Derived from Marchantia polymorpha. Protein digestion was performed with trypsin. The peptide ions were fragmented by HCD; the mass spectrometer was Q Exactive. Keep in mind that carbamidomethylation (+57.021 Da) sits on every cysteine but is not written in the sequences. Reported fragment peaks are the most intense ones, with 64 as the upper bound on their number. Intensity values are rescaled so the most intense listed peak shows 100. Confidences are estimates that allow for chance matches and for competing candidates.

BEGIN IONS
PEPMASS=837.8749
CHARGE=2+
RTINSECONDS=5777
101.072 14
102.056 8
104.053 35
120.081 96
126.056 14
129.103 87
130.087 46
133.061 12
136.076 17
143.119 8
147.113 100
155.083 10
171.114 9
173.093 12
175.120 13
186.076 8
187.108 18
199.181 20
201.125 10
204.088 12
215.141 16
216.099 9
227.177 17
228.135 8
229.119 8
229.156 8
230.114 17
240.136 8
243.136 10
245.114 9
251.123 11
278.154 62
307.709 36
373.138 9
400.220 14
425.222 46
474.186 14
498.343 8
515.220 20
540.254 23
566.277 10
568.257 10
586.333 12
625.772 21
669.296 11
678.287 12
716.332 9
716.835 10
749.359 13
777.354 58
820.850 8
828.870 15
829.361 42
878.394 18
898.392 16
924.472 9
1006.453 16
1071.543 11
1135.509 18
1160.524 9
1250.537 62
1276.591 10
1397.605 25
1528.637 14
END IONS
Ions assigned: y1 (147.11); immonium F (120.08); y1-H2O (129.10); b10 (1250.54); y2 (278.15); b6 (777.35); y1-NH3 (130.09); y3 (425.22); precursor-NH3^2 (829.36); immonium M (104.05); b11 (1397.61); y4 (540.25); b10^2 (625.77); b4 (515.22); b7 (878.39); b9 (1135.51); internal TQ (230.11); immonium Y (136.08); y7 (898.39); b8 (1006.45); precursor-H2O^2 (828.87); internal TQED (474.19); b12 (1528.64); immonium Q (101.07); a6 (749.36); b5 (678.29); y5 (669.30); y11^2 M+1 (716.84); internal VT (201.13); b9^2 (568.26); y11^2 (716.33); internal QED (373.14); a2 (216.10); y9 (1160.52); immonium E (102.06)
ID: NERDYVTQEDFMK (confident)
Chemical formula: C71H107N19O26S
Theoretical neutral mass: 1673.7355 Da
Cleavages seen: 10 of 12
Neutral mass: 1673.735 Da
Residues whose order the peaks leave open: N1-E2, R3-D4